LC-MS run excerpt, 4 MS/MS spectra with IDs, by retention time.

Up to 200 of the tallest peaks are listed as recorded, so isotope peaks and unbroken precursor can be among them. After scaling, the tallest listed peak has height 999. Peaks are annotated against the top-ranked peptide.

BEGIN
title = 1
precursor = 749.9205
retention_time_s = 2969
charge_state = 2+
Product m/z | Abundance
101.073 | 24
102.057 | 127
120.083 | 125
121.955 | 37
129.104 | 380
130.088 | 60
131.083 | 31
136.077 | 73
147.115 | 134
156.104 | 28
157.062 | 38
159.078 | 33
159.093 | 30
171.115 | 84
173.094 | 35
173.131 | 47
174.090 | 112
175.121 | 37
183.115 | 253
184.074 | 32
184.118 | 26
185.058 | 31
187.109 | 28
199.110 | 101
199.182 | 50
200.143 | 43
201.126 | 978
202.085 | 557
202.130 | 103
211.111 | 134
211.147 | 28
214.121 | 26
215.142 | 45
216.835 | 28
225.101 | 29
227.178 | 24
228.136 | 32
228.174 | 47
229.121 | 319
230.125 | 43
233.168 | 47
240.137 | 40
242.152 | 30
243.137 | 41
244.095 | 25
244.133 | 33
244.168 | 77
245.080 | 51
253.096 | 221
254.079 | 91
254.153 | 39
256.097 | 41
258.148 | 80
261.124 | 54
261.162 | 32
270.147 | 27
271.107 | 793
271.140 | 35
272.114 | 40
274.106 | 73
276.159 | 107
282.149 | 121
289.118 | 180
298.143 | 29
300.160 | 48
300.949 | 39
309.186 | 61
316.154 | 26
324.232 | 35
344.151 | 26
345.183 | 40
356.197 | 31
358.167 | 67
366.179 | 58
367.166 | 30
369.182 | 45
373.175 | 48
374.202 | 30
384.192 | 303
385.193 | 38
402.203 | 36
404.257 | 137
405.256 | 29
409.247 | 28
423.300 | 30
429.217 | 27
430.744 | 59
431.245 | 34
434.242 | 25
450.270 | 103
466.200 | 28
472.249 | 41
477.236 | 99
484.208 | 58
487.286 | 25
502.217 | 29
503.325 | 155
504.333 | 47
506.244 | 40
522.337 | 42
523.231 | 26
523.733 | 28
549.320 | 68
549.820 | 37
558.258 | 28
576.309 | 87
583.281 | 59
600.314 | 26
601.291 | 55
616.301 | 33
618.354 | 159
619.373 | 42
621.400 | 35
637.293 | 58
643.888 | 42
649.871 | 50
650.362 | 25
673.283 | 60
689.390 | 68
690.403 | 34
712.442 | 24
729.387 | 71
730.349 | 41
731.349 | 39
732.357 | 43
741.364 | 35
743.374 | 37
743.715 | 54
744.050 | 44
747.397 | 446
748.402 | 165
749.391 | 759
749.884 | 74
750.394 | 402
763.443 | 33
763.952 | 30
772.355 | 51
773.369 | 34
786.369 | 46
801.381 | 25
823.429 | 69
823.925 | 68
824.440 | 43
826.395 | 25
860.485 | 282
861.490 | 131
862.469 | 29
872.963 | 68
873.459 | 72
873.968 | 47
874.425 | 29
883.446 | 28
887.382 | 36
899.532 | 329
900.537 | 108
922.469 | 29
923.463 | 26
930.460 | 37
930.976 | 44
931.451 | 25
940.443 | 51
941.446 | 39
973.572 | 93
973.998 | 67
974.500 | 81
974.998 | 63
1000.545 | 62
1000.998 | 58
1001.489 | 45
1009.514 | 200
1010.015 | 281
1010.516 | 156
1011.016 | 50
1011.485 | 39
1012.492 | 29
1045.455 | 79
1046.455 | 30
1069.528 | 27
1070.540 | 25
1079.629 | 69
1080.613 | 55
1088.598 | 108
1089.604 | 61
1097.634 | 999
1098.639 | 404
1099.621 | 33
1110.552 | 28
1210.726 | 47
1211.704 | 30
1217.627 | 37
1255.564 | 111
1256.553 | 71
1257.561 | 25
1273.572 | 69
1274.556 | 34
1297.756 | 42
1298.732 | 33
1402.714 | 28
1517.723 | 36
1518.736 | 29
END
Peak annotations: imm E 102.057, y1-H2O 129.104, y1-NH3 130.088, y1 147.115, a2 174.090, b2-H2O 184.074, b2-NH3 185.058, b2 202.085, y2-H2O 258.148, a3 261.124, b3-H2O 271.107, y2 276.159, b3 289.118, int. PLL 324.232, y3-H2O 345.183, b4-H2O 384.192, b4-H2O 13C 385.193, b4 402.203, int. LPTP 409.247, int. PLLV 423.300, y8++ 450.270, y4 477.236, int. PTPLL 522.337, y10++ 549.320, y10++ 13C 549.820, y5 576.309, b6-NH3 583.281, y6 689.390, y8 899.532, y8 13C 900.537, y10-H2O 1079.629, y10-NH3 1080.613, y10 1097.634, y10 13C 1098.639, y11 1210.726, y12 1297.756
Ranking:
1. NSSLPTPLLVNSEK [near certain]

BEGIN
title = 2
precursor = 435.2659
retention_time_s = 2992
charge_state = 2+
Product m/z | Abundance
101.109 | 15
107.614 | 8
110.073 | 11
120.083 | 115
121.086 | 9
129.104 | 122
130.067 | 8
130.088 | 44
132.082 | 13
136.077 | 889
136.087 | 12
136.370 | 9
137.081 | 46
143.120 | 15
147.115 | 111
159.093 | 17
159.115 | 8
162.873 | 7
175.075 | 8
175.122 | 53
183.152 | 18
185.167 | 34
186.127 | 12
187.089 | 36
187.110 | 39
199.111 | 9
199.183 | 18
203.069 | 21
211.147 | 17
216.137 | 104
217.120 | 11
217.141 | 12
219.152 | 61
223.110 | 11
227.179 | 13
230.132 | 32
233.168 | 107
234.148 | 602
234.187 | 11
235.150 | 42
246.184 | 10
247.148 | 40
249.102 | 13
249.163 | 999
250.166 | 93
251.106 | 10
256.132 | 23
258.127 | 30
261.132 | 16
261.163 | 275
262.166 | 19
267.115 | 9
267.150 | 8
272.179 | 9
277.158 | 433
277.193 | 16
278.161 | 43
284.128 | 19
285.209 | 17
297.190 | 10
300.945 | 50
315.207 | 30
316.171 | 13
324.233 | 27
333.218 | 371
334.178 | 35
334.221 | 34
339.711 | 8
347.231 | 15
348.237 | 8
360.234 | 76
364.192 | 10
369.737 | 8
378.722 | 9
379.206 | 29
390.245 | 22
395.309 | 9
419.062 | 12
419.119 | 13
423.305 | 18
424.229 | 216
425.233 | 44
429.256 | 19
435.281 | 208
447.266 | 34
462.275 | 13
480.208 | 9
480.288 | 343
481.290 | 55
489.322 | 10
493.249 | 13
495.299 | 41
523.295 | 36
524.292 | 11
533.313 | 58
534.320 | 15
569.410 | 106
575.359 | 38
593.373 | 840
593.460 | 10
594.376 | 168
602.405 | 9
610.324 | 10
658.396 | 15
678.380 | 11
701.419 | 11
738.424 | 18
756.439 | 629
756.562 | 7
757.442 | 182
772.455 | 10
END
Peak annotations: imm K 101.109, imm F 120.083, imm F 13C 121.086, y1-H2O 129.104, y1-NH3 130.088, imm Y 136.077, imm Y 13C 137.081, y1 147.115, int. VS-CO 159.115, int. VS 187.110, y2-H2O 216.137, y2-NH3 217.120, y2-H2O 13C 217.141, int. FV-CO 219.152, int. LF-CO 233.168, y2 234.148, y2 13C 235.150, int. FV 247.148, a2 249.163, a2 13C 250.166, int. LF 261.163, int. LF 13C 262.166, b2 277.158, b2 13C 278.161, y5++ 297.190, y3-H2O 315.207, int. FVS-H2O 316.171, y3 333.218, int. FVS 334.178, y3 13C 334.221, int. LFV 360.234, y6++ 378.722, b3 390.245, int. YLF 424.229, int. YLF 13C 425.233, int. LFVS 447.266, y4-H2O 462.275, y4 480.288, y4 13C 481.290, int. YLFV 523.295, y5-H2O 575.359, y5 593.373, y5 13C 594.376, y6-H2O 738.424, y6 756.439, y6 13C 757.442
Ranking:
1. IYLFVSK [near certain]

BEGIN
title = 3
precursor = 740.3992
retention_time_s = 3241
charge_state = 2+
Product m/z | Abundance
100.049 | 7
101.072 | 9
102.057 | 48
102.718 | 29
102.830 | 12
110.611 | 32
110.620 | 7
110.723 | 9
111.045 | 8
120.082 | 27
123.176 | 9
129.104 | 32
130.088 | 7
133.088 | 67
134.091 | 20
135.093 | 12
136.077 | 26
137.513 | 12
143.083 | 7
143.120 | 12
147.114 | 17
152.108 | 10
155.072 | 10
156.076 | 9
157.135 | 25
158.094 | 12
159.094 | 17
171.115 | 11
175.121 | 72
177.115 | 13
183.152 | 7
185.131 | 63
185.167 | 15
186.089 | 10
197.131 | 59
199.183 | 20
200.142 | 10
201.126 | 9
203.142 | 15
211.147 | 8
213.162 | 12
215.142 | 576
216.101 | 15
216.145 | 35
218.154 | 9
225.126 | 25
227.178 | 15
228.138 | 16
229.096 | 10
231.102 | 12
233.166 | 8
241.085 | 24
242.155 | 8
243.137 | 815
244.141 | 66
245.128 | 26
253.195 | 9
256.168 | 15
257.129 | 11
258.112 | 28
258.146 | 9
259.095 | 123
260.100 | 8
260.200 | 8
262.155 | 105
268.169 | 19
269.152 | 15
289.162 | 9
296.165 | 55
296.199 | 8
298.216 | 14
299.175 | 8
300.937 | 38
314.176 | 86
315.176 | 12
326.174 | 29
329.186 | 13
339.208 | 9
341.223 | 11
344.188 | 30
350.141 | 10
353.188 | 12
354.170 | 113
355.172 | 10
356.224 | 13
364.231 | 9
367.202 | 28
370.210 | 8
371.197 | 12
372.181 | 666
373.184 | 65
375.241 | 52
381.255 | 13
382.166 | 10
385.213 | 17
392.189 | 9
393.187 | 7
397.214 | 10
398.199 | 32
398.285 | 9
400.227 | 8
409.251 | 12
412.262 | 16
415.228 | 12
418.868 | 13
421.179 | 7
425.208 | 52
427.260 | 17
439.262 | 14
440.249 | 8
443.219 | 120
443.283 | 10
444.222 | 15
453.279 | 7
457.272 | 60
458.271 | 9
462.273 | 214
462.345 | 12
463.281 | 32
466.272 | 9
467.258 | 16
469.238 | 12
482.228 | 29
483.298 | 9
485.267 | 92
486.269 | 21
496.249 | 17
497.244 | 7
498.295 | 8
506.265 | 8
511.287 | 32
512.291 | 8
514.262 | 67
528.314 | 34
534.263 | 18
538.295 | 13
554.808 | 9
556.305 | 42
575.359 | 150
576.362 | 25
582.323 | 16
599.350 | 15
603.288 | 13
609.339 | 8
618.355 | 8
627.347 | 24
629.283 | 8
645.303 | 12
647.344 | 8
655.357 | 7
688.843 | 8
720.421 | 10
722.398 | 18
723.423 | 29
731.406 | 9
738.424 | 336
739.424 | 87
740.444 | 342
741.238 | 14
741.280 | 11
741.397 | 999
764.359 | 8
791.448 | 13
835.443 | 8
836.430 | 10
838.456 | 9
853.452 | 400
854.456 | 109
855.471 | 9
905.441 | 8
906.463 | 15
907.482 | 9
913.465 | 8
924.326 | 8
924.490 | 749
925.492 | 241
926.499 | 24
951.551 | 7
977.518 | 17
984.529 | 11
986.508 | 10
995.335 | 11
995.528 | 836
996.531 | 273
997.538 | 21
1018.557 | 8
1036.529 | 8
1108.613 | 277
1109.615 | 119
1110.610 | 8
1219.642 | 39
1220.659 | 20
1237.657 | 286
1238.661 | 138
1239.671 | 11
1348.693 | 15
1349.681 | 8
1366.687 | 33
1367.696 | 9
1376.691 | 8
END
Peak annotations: imm E 102.057, imm Y 136.077, int. AA 143.083, int. LA-CO 157.135, y1-NH3 158.094, y1 175.121, int. LA 185.131, int. LS 201.126, a2 215.142, a2 13C 216.145, b2-H2O 225.126, int. EE-CO 231.102, int. EE-H2O 241.085, b2 243.137, b2 13C 244.141, y2-NH3 245.128, int. LAA 256.168, int. AAD 258.112, int. EE 259.095, int. EE 13C 260.100, y2 262.155, int. ELA-H2O 296.165, int. ELA 314.176, int. ELA 13C 315.176, a3 344.188, int. ADY 350.141, b3-H2O 354.170, b3-H2O 13C 355.172, int. LAAD 371.197, b3 372.181, b3 13C 373.184, y3 375.241, int. ELAA 385.213, int. DYL 392.189, int. AADY 421.179, int. EELA 443.219, int. EELA 13C 444.222, a4 457.272, a4 13C 458.271, y4 462.273, y4 13C 463.281, b4-H2O 467.258, b4 485.267, b4 13C 486.269, b5-H2O 538.295, y10++ 554.808, b5 556.305, y5 575.359, y5 13C 576.362, a6 599.350, b6 627.347, y6 738.424, y6 13C 739.424, y7-H2O 835.443, y7-NH3 836.430, y7 853.452, y7 13C 854.456, b8 905.441, y8 924.490, y8 13C 925.492, y8 13C2 926.499, y9-H2O 977.518, y9 995.528, y9 13C 996.531, y9 13C2 997.538, y10 1108.613, y10 13C 1109.615, y10 13C2 1110.610, y11-H2O 1219.642, y11 1237.657, y11 13C 1238.661, y11 13C2 1239.671, y12-H2O 1348.693
Ranking:
1. LEELAADYLSISR [near certain]

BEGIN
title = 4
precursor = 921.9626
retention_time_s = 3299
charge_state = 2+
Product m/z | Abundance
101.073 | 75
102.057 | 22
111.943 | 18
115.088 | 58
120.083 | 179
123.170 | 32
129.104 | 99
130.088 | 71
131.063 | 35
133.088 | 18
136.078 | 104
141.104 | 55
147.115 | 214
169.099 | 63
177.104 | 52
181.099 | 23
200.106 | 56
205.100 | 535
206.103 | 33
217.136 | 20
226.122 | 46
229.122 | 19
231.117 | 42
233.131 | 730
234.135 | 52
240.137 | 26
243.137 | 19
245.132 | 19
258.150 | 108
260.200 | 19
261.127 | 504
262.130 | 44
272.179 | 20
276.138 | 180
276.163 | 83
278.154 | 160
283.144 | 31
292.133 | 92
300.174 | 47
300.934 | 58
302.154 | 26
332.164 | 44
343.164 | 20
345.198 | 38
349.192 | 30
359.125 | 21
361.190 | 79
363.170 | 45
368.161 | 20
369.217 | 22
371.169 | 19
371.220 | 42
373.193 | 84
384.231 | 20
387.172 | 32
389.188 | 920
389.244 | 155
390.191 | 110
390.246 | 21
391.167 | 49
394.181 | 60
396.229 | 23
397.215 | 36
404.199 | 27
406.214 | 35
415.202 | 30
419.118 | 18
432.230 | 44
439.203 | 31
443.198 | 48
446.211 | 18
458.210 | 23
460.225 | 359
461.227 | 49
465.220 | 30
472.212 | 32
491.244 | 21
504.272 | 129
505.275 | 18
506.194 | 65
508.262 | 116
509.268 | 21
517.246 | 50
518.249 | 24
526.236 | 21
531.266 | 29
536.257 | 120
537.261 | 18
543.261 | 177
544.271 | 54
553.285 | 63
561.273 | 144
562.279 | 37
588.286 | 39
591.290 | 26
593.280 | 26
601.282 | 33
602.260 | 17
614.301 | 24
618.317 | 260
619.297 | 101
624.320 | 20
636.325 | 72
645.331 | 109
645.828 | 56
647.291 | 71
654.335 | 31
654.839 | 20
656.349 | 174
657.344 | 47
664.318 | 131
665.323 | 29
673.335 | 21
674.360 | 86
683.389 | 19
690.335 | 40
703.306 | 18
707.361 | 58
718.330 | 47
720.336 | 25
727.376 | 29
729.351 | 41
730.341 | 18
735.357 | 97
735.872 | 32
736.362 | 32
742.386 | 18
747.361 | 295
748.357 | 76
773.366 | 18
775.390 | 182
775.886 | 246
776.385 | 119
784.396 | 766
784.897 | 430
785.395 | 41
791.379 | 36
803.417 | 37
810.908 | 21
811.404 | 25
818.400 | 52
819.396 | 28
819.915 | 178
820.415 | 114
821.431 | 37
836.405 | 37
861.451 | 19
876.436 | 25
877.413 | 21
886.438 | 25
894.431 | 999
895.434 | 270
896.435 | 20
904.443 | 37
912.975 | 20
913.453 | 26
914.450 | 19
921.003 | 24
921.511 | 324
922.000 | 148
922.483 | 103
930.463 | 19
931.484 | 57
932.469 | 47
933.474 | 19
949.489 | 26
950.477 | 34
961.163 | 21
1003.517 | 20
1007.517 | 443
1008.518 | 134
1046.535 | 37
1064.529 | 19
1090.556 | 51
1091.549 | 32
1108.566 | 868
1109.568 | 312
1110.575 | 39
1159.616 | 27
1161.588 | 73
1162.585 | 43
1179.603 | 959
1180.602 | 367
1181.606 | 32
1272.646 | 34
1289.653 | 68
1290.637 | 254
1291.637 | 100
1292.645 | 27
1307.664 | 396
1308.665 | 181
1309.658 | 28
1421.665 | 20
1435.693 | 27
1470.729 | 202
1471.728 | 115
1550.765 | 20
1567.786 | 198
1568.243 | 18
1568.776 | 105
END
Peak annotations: imm Q 101.073, imm E 102.057, imm F 120.083, y1-H2O 129.104, y1-NH3 130.088, imm Y 136.078, int. AP-CO 141.104, y1 147.115, int. AP 169.099, a2 177.104, int. QA 200.106, b2 205.100, b2 13C 206.103, int. GAP 226.122, int. DL 229.122, int. PY-CO 233.131, int. PY-CO 13C 234.135, int. LE 243.137, y2-H2O 258.150, int. PY 261.127, int. PY 13C 262.130, b3 276.138, y2 276.163, int. YQ 292.133, int. APY 332.164, int. NDL 343.164, a4 345.198, int. END 359.125, int. YQA 363.170, b4 373.193, int. PYQ 389.188, y3 389.244, int. PYQ 13C 390.191, y3 13C 390.246, int. FEN 391.167, int. APYQ 460.225, int. APYQ 13C 461.227, int. ENDL 472.212, y4 504.272, y4 13C 505.275, int. FEND 506.194, a5 508.262, a5 13C 509.268, b5 536.257, b5 13C 537.261, int. PYQAT 561.273, int. PYQAT 13C 562.279, y5 618.317, a6 636.325, y11-H2O++ 645.331, y11-H2O++ 13C 645.828, b6-NH3 647.291, y11++ 654.335, y11++ 13C 654.839, b6 664.318, b6 13C 665.323, int. PYQATI 674.360, a7 707.361, b7-NH3 718.330, y6-H2O 729.351, y6-NH3 730.341, b7 735.357, y12++ 735.872, b7 13C 736.362, y6 747.361, y13-H2O++ 775.390, y13-NH3++ 775.886, y13-NH3++ 13C 776.385, y13++ 784.396, y13++ 13C 784.897, y13++ 13C2 785.395, y14-H2O++ 810.908, y14-NH3++ 811.404, b8-H2O 818.400, y14++ 819.915, y14++ 13C 820.415, b8 836.405, y7-NH3 877.413, y7 894.431, y7 13C 895.434, y7 13C2 896.435, prec-NH3++ 913.453, b9-H2O 931.484, b9-NH3 932.469, b9-NH3 13C 933.474, b9 949.489, y8 1007.517, y8 13C 1008.518, y9-H2O 1090.556, y9 1108.566, y9 13C 1109.568, y9 13C2 1110.575, y10-H2O 1161.588, y10-H2O 13C 1162.585, y10 1179.603, y10 13C 1180.602, y10 13C2 1181.606, y11-H2O 1289.653, y11-NH3 1290.637, y11-NH3 13C 1291.637, y11-NH3 13C2 1292.645, y11 1307.664, y11 13C 1308.665, y11 13C2 1309.658, y12 1470.729, y12 13C 1471.728, y13 1567.786
Ranking:
1. FGAPYQATIFENDLEK [near certain]

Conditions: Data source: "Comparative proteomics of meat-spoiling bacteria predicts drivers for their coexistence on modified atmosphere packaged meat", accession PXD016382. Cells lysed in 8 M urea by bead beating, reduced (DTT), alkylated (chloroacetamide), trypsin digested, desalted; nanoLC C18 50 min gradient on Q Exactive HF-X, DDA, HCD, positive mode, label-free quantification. Conditions of this sample: material: bacterial cells; medium: meat simulation medium; time: exponential growth phase. The proteins underwent trypsin digestion. The spectra come from Q Exactive HF-X, and fragmentation was by HCD.